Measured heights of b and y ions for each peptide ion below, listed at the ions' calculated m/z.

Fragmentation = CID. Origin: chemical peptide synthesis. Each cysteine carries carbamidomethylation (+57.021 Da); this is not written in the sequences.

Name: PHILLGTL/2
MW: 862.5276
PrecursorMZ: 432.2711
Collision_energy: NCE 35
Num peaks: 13
132.102 14 y(1)
233.150 16 y(2)
235.119 18 b(2)
290.171 41 y(3)
348.203 14 b(3)
366.724 13 b(7)(2+)
403.255 31 y(4)
461.287 47 b(4)
516.339 17 y(5)
574.371 100 b(5)
629.423 3 y(6)
631.393 22 b(6)
732.440 64 b(7)

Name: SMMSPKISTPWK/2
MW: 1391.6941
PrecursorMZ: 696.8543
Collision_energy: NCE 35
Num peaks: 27
219.080 10 b(2)
331.654 3 b(6)(2+)
333.192 8 y(2)
350.120 7 b(3)
430.245 43 y(3)
431.712 9 b(8)(2+)
437.152 8 b(4)
478.782 23 y(8)(2+)
522.298 35 y(9)(2+)
530.762 1 b(10)(2+)
531.293 11 y(4)
534.205 3 b(5)
587.818 42 y(10)(2+)
618.325 24 y(5)
623.802 3 b(11)(2+)
653.338 14 y(11)(2+)
662.300 4 b(6)
731.409 20 y(6)
775.384 17 b(7)
859.504 7 y(7)
862.416 8 b(8)
956.556 100 y(8)
963.464 34 b(9)
1043.588 40 y(9)
1060.517 3 b(10)
1174.629 27 y(10)
1246.596 18 b(11)

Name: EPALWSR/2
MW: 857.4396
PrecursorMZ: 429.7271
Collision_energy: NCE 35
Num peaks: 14
175.119 10 y(1)
227.103 4 b(2)
262.151 100 y(2)
281.161 2 y(4)(2+)
298.140 3 b(3)
316.679 16 y(5)(2+)
365.206 42 y(6)(2+)
411.224 39 b(4)
448.230 100 y(3)
561.314 12 y(4)
597.303 3 b(5)
632.352 9 y(5)
684.335 5 b(6)
729.404 5 y(6)

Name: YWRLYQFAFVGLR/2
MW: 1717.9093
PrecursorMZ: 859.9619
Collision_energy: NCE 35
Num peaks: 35
288.203 5 y(2)
331.703 2 y(6)(2+)
345.224 9 y(3)
350.150 18 b(2)
405.237 2 y(7)(2+)
444.293 12 y(4)
455.732 3 b(6)(2+)
469.266 3 y(8)(2+)
506.251 34 b(3)
529.266 3 b(7)(2+)
550.798 2 y(9)(2+)
564.785 3 b(8)(2+)
591.361 20 y(5)
607.340 5 y(10)(2+)
619.335 12 b(4)
638.319 9 b(9)(2+)
662.398 32 y(6)
685.391 27 y(11)(2+)
687.853 11 b(10)(2+)
716.364 13 b(11)(2+)
772.906 8 b(12)(2+)
778.430 14 y(12)(2+)
782.398 21 b(5)
809.467 46 y(7)
910.457 19 b(6)
937.525 56 y(8)
1057.525 12 b(7)
1100.589 100 y(9)
1128.562 30 b(8)
1213.673 96 y(10)
1275.631 29 b(9)
1369.774 2 y(11)
1374.699 32 b(10)
1431.721 18 b(11)
1544.805 40 b(12)

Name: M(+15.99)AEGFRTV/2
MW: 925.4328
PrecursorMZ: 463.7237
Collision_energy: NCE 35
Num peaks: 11
219.134 48 y(2)
348.122 45 b(3)
354.660 5 b(6)(2+)
375.235 25 y(3)
405.144 33 b(4)
522.303 16 y(4)
552.212 7 b(5)
579.325 100 y(5)
708.313 77 b(6)
779.405 8 y(7)
809.361 3 b(7)

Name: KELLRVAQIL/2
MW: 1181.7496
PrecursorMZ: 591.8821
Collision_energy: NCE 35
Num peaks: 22
245.186 7 y(2)
258.145 4 b(2)
370.245 1 b(6)(2+)
371.229 4 b(3)
373.245 3 y(3)
405.763 3 b(7)(2+)
444.282 2 y(4)
463.313 3 y(8)(2+)
469.793 60 b(8)(2+)
484.313 4 b(4)
526.335 100 b(9)(2+)
527.835 2 y(9)(2+)
543.350 4 y(5)
640.414 12 b(5)
699.451 14 y(6)
739.482 12 b(6)
810.520 23 b(7)
812.535 12 y(7)
925.619 28 y(8)
938.578 27 b(8)
1051.662 3 b(9)
1054.662 38 y(9)

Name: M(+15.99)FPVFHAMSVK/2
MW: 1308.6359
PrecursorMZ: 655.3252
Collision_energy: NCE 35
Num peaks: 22
268.149 3 y(5)(2+)
295.111 12 b(2)
333.213 3 y(3)
392.164 4 b(3)
410.213 2 y(7)(2+)
464.254 4 y(4)
491.232 4 b(4)
508.273 73 y(9)(2+)
532.738 2 b(9)(2+)
535.291 7 y(5)
582.272 4 b(10)(2+)
638.301 10 b(5)
672.350 12 y(6)
775.360 4 b(6)
819.418 19 y(7)
846.397 3 b(7)
918.487 6 y(8)
977.437 5 b(8)
1015.539 100 y(9)
1064.469 3 b(9)
1162.608 2 y(10)
1163.538 6 b(10)